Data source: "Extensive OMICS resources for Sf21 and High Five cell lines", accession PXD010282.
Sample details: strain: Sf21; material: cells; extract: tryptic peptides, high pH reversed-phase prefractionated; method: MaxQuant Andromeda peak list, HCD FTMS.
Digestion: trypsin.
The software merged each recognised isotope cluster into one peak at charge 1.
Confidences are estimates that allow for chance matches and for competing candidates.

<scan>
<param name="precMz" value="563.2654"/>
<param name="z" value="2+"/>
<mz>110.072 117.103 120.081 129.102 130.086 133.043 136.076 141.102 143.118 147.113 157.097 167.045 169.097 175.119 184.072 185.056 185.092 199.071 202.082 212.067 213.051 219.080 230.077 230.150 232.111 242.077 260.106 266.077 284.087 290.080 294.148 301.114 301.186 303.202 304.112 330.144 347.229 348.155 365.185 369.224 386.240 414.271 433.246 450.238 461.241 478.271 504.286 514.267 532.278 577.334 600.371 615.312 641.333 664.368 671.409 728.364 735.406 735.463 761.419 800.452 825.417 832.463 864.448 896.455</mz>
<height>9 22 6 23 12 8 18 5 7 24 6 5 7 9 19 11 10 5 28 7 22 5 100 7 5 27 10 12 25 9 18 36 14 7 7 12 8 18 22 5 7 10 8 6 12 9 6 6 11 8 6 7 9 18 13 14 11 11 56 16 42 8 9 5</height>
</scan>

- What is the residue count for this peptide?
  The peptide has 10 residues.

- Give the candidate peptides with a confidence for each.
  1. NDAPSYLAM[Oxidation]K - firm

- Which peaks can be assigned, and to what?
  y1-H2O = 129.102, y1-NH3 = 130.086, imm(Y) = 136.076, int. AP-CO = 141.102, y1 = 147.113, int. PS-CO = 157.097, int. AP = 169.097, int. PS = 185.092, a2 = 202.082, b2-H2O = 212.067, b2-NH3 = 213.051, int. AM[Oxidation] = 219.080, b2 = 230.077, y2-CH4SO = 230.150, b3-NH3 = 284.087, y2 = 294.148, b3 = 301.114, y3-CH4SO = 301.186, y3-NH3 = 348.155, y3 = 365.185, y4-CH4SO = 414.271, y4-NH3 = 461.241, y4 = 478.271, int. PSYLA = 532.278, y5-CH4SO = 577.334, y5 = 641.333, y6-CH4SO = 664.368, y6 = 728.364, y7-CH4SO = 761.419, y7 = 825.417, y8 = 896.455

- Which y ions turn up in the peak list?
  y1, y2, y3, y4, y5, y6, y7 and y8.